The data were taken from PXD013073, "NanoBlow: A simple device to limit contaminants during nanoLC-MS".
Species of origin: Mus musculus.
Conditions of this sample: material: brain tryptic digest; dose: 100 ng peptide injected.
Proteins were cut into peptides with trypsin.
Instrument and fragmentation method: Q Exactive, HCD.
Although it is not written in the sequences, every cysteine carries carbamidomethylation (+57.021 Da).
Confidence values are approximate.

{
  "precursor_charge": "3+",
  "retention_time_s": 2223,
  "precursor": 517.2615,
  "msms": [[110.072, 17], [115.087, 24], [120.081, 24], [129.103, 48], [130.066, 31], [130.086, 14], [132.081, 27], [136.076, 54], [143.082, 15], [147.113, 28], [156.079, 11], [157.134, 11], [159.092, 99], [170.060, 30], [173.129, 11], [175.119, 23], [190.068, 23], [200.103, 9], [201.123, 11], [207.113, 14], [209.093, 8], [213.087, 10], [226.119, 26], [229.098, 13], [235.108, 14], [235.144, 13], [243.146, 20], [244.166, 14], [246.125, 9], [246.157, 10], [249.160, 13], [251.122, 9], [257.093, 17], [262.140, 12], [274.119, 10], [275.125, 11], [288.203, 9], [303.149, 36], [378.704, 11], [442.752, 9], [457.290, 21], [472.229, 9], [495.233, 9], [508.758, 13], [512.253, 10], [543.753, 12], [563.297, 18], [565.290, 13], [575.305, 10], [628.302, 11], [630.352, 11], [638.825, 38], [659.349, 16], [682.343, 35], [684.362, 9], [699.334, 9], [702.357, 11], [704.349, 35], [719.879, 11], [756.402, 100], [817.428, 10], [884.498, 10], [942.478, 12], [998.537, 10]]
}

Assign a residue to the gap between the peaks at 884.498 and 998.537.
The gap is 114.039, which matches asparagine (N), residue mass 114.043.

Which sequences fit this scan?
#1 WSFMNKPSDGRPK 99%

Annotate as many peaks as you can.
756.402 is y(7), 159.092 is immonium W, 129.103 is y(1)-18, 638.825 is y(11)^2, 682.343 is y(12)^2, 147.113 is y(1), 120.081 is immonium F, 457.290 is y(4), 659.349 is y(6), 130.086 is y(1)-17, 244.166 is y(2), 565.290 is y(10)^2, 378.704 is y(7)^2, 998.537 is y(9), 274.119 is b(2), 884.498 is y(8), 442.752 is y(8)^2, 246.125 is a(2)

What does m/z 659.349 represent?
Peak at m/z 659.349, assigned y(6): the last 6 residues (SDGRPK), charge 1+.